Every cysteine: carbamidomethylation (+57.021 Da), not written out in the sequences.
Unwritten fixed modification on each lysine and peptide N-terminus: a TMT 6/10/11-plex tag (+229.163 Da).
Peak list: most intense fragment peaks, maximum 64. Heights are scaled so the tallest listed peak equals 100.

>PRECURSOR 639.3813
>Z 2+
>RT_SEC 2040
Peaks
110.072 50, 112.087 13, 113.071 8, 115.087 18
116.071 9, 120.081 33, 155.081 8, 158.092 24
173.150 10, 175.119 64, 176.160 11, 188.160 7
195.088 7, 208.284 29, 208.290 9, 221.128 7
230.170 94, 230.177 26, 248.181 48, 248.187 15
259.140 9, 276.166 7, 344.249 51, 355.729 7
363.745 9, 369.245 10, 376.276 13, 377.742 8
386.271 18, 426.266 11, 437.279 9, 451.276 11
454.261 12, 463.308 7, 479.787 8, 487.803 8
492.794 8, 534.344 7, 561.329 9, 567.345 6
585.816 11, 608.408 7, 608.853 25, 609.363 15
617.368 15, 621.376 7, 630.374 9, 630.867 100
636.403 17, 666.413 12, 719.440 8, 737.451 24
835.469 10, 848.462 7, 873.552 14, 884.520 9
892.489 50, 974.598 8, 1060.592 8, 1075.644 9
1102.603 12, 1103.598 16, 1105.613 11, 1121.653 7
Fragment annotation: {"y1 +R": 175.119, "y2 +T": 276.166, "y7": 835.469, "y8 +G": 892.489, "b1 +R": 386.271, "b5 2+": 377.742, "b6 2+ +F": 451.276, "y1-NH3": 158.092, "y2-NH3": 259.140, "b2-NH3": 426.266, "b4-NH3": 636.403, "b5-NH3": 737.451, "b6-NH3": 884.520, "b7-H2O 2+": 492.794, "precursor-H2O 2+": 630.374, "precursor-NH3 2+": 630.867, "Imm-R-NH3": 112.087, "Imm-F": 120.081, "tag ion": 230.170}
ID: RGPLTFTTR
Chance of being right: 99%
Modified residues: only the fixed ones; Molecular formula: C54[13C]4H97N16[15N]O15; Precursor error: +2.0 ppm; Share of listed intensity explained: 46%; Bonds covered: 6 of 8; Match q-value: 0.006; Protein: Myosin-14 (MYH14, Q7Z406); Position in protein: 1947-1955; Species: Homo sapiens; Neutral mass: 1276.748 Da; Order not fixed by the main ion series: P3-T5

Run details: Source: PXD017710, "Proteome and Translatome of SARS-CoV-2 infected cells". The sample comes from Homo sapiens. Conditions of this sample: run type: fraction series; material: cells; fraction: 8. The peptides come from proteins digested with trypsin. Fragmentation by HCD; spectra measured on Q Exactive HF.